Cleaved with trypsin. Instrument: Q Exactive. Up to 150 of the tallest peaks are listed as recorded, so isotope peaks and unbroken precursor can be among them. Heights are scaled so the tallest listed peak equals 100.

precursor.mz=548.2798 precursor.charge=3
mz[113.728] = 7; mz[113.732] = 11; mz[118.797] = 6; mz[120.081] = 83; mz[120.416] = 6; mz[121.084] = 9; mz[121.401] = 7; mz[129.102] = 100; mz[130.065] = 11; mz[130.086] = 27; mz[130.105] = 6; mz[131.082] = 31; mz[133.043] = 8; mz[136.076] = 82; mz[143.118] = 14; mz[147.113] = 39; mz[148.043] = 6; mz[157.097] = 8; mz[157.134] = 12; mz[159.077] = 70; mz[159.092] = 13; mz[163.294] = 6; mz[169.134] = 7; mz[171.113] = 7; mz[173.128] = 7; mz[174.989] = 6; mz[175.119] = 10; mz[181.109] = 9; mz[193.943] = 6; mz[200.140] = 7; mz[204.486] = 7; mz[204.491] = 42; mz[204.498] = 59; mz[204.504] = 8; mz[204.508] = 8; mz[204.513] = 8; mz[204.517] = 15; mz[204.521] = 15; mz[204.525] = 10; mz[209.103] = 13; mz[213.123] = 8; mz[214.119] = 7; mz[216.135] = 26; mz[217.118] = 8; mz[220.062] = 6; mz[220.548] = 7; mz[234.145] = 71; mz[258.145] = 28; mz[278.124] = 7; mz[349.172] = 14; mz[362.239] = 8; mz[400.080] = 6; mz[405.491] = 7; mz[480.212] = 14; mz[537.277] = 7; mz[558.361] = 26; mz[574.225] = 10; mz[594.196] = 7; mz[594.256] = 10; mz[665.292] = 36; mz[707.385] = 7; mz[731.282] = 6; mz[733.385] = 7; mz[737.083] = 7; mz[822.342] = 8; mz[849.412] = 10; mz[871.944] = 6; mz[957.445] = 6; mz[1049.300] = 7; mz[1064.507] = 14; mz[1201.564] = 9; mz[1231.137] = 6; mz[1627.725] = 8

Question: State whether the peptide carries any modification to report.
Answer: Nope.

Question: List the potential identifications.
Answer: TGVLAHSQAIANMDSK, probability 99%

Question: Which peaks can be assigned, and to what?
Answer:
129.10 y_1-H2O
130.09 y_1-NH3
130.11 y_1-H2O isotope
131.08 a_2
147.11 y_1
159.08 b_2
216.14 y_2-H2O
217.12 y_2-NH3
234.15 y_2
258.15 b_3
349.17 y_3
480.21 y_4
594.26 y_5
665.29 y_6
849.41 y_8
1064.51 y_10
1201.56 y_11